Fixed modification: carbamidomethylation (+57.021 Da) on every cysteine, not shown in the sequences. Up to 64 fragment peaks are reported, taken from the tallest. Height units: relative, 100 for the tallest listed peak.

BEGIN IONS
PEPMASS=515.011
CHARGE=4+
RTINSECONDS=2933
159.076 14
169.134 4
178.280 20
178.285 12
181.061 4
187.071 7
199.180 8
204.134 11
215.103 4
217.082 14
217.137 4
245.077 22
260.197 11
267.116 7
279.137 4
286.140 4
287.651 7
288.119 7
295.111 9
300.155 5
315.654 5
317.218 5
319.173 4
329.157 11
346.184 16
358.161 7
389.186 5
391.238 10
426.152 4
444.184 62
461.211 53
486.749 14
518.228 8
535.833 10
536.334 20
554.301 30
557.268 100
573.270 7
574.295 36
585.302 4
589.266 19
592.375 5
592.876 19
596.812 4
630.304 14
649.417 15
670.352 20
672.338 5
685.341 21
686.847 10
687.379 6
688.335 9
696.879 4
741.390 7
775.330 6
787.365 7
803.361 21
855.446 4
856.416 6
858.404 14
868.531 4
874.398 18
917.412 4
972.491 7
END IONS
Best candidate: TGEPFDNRVSVGIMYMIK
Probability correct: 98%
Chemical formula: C91H145N23O27S2; Bond coverage: 9 of 17; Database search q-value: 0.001
Annotated peaks: 554.30 y_4, 685.34 y_5, 630.30 b_12++, 159.08 b_2, 260.20 y_2, 686.85 b_13++, 391.24 y_3, 288.12 b_3, 855.45 y_7, 696.88 y_12-H2O++, 917.41 b_8

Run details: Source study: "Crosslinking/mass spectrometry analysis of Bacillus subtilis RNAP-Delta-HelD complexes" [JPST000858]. The sample: organism: Bacillus subtilis; material: purified RNA polymerase complex; genotype: RNAP from helD and rpoE (delta) deletion strain; treatment: none (RNAP alone); extract: SEC-enriched crosslinked peptides; fraction: SEC fraction 8. Peptides were generated by digestion with trypsin. The experiment used Orbitrap Fusion Lumos as its mass spectrometer.